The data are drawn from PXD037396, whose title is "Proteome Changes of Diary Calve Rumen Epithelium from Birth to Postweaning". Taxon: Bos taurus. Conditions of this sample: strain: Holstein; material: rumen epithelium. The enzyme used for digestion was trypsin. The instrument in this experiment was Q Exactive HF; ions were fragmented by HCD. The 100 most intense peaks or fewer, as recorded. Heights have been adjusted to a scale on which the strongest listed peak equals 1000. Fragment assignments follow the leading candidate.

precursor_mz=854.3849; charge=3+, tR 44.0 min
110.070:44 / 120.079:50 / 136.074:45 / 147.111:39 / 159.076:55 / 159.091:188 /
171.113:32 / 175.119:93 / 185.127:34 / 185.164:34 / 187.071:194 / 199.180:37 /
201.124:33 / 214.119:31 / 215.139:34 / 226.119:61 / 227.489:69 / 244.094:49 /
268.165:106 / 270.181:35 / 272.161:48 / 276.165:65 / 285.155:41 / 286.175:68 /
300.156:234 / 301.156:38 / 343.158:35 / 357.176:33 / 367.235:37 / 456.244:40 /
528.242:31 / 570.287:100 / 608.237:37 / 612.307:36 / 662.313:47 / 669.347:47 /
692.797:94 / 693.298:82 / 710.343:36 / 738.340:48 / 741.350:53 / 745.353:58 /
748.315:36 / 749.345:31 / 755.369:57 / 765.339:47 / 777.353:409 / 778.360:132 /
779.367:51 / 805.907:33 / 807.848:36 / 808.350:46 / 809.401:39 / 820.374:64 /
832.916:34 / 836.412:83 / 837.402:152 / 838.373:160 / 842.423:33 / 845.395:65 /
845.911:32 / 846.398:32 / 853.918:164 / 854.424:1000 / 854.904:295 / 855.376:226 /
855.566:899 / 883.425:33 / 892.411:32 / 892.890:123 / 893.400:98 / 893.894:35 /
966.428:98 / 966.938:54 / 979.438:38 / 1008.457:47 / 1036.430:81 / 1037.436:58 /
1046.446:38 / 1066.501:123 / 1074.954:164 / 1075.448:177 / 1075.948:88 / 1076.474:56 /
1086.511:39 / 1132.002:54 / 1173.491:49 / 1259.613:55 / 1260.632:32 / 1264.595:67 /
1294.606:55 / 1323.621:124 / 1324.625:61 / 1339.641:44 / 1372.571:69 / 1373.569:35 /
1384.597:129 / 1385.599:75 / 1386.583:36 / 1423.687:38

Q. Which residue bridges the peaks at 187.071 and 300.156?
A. The residue matching the gap of 113.085 is leucine or isoleucine (L/I), residue mass 113.084.

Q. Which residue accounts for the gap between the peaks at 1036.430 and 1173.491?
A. The interval measures 137.061 and matches histidine (H), residue mass 137.059.

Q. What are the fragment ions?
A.
110.070: imm H
120.079: imm F
159.076: a2
175.119: y1
187.071: b2
272.161: a3
276.165: y2
300.156: b3
301.156: b3 isotope
608.237: int(PNHGSD)
692.797: y13++
693.298: y13++ isotope
748.315: y14-H2O++
777.353: b7
778.360: b7 isotope
779.367: b7 2nd isotope
807.848: y15++
808.350: y15++ isotope
892.890: b17++
893.400: b17++ isotope
893.894: b17++ 2nd isotope
966.428: y18++
1036.430: y10
1037.436: y10 isotope
1046.446: y19++
1074.954: y20++
1075.448: y20++ isotope
1075.948: y20++ 2nd isotope
1173.491: y11
1384.597: y13
1385.599: y13 isotope

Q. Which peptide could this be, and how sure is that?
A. GELLGC(+57.02)FGLTEPNHGSDPSGMETR
Chance of being right: 99%

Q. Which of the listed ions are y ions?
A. y1, y2, y10, y11, y13, y15, y18, y19 and y20.

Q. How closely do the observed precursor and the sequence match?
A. Expected m/z 854.3847; deviation +0.2 ppm.

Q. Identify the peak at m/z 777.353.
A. m/z 777.353 is due to b7, that is, the first 7 residues (GELLGCF), charge 1+.